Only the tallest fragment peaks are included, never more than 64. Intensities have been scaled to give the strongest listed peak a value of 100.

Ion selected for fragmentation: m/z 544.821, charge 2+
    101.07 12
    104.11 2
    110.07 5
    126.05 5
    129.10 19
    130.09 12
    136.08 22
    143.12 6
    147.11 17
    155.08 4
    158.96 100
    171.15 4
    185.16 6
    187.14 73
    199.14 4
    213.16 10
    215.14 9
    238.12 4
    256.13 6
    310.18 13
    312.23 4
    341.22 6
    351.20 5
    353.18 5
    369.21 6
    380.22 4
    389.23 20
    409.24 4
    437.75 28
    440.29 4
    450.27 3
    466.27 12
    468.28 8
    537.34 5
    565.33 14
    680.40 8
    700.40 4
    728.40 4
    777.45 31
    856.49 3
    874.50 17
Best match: TLPPGTIVYK (99%)
PTMs: none
Molecular formula: C52H85N11O14
Theoretical neutral mass: 1087.6277 Da
Intensity explained: 67%
Protein's organism: Rattus norvegicus
Observed mass: 1087.627 Da
Peptide ends: one end was not made by the enzyme
Marked peaks: 147.11 = y1, 310.18 = y2, 777.45 = y7, 389.23 = y7++, 874.50 = y8, 437.75 = y8++, 215.14 = b2, 409.24 = b4, 466.27 = b5, 680.40 = b7, 129.10 = y1-H2O, 130.09 = y1-NH3, 380.22 = y7-H2O++, 856.49 = y8-H2O, 187.14 = a2, 155.08 = PG internal, 185.16 = IV-CO internal, 213.16 = IV internal, 238.12 = PGT-H2O internal, 256.13 = PGT internal, 353.18 = PPGT internal, 369.21 = PGTI internal, 468.28 = PGTIV internal, 565.33 = PPGTIV internal, 136.08 = Y immonium

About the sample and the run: Biological source: Rattus norvegicus. The digesting enzyme was trypsin.